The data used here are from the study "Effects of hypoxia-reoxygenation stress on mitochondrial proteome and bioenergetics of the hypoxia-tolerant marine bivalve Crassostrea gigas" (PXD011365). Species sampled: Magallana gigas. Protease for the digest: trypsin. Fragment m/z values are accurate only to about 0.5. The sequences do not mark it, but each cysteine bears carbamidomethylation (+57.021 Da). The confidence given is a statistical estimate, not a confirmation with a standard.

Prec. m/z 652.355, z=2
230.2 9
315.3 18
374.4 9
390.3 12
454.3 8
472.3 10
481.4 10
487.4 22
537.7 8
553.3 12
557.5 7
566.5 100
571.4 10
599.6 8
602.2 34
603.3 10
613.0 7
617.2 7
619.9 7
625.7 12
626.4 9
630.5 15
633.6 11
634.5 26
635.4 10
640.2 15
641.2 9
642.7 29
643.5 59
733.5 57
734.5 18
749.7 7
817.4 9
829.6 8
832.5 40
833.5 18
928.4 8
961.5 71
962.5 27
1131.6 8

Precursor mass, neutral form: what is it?
1302.695 Da, i.e. (m/z − 1.00728) × 2.

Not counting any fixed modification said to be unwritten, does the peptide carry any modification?
The answer is no.

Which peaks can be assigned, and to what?
374.4: y3 +AKR
487.4: y4 +I
733.5: y6 +MD
832.5: y7 +V
961.5: y8 +E
481.4: y8^2
1131.6: y10 +GI
566.5: y10^2
230.2: b3 +TAG
472.3: b5 +IE
571.4: b6 +V
817.4: b8 +MD
557.5: y10-18^2
454.3: b5-18
553.3: b6-18
315.3: a4
602.2: y11^2 or y5
643.5: p-18^2
734.5: y6+i
833.5: y7+i
962.5: y8+i

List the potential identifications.
#1 TAGIEVMDIAKR 0.99

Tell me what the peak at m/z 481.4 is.
It is y8^2 at m/z 481.4: the last 8 residues (EVMDIAKR), charge 2+.